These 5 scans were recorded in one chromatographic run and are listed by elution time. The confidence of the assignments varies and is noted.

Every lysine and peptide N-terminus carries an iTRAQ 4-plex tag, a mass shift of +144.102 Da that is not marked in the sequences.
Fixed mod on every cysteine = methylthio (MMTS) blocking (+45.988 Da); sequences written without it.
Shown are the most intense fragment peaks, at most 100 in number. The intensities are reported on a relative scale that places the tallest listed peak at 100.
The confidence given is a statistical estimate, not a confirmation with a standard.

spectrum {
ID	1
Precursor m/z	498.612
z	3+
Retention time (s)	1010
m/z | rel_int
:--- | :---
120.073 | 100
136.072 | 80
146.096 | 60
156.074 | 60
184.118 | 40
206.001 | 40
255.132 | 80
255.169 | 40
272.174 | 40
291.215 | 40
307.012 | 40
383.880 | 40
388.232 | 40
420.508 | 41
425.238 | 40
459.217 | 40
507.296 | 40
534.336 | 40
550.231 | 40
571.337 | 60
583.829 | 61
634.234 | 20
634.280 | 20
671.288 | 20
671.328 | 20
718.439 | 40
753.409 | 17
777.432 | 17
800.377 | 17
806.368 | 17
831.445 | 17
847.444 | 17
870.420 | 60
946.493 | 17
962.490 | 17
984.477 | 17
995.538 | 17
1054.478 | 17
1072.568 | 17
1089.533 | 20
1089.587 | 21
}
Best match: unassigned
Precursor neutral mass: 1492.814 Da

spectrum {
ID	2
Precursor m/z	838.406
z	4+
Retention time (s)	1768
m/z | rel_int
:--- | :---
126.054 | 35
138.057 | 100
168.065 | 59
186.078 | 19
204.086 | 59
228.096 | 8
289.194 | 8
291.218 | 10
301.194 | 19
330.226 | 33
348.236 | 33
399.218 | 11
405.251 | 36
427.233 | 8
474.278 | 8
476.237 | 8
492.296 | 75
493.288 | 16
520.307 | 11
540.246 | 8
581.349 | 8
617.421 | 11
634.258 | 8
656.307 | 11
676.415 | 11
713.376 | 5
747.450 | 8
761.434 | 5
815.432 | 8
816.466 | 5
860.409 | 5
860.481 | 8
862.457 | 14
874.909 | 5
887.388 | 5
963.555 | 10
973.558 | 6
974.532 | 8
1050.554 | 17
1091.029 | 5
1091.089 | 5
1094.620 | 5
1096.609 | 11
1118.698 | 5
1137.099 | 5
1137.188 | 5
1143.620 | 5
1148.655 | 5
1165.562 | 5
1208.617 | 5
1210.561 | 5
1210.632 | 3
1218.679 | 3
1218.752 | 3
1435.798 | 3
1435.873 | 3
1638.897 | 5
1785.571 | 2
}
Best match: unknown
Precursor neutral mass: 3349.595 Da

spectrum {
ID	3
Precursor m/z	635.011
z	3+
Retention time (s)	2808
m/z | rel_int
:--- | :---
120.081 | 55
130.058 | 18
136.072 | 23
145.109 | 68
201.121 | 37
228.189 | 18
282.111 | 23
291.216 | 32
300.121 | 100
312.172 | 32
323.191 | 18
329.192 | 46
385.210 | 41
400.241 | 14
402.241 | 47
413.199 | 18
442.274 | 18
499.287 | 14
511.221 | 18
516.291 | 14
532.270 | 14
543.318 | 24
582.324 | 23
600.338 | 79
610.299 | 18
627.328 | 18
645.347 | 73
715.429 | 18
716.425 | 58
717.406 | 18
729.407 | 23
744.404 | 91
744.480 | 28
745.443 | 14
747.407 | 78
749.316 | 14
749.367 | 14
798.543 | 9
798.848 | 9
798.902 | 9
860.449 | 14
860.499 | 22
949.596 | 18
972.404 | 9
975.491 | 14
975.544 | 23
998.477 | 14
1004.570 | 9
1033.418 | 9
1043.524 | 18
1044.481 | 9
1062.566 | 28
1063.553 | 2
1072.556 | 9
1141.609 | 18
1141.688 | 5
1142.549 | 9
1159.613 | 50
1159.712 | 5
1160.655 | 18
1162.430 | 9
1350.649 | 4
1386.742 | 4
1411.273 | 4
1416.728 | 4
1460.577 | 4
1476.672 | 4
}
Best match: unidentified
Precursor neutral mass: 1902.011 Da

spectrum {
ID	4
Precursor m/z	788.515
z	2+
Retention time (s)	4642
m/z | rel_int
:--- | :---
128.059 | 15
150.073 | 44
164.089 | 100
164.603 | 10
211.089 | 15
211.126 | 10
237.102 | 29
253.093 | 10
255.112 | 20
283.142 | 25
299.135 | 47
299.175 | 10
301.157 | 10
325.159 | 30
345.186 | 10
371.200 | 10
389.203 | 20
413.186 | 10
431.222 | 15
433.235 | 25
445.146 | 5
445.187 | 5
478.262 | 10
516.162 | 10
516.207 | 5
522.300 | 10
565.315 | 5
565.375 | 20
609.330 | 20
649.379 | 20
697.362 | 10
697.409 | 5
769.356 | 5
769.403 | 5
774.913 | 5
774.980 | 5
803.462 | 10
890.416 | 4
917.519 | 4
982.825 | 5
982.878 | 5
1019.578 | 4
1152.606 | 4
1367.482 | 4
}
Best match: unknown
Precursor neutral mass: 1575.015 Da

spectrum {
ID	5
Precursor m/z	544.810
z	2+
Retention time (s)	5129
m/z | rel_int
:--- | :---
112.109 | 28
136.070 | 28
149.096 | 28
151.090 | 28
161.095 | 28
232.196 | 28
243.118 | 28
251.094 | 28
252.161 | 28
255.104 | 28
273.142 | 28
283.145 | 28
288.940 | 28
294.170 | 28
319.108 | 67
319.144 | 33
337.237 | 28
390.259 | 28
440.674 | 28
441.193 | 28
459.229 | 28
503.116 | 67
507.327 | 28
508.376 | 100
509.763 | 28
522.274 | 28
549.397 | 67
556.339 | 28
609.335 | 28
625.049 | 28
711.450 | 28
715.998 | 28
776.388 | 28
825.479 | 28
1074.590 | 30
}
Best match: unknown
Precursor neutral mass: 1087.605 Da

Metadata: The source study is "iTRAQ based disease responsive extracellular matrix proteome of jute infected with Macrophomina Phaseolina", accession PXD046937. Sample from Corchorus olitorius. The digesting enzyme was trypsin. MS used: TripleTOF 6600.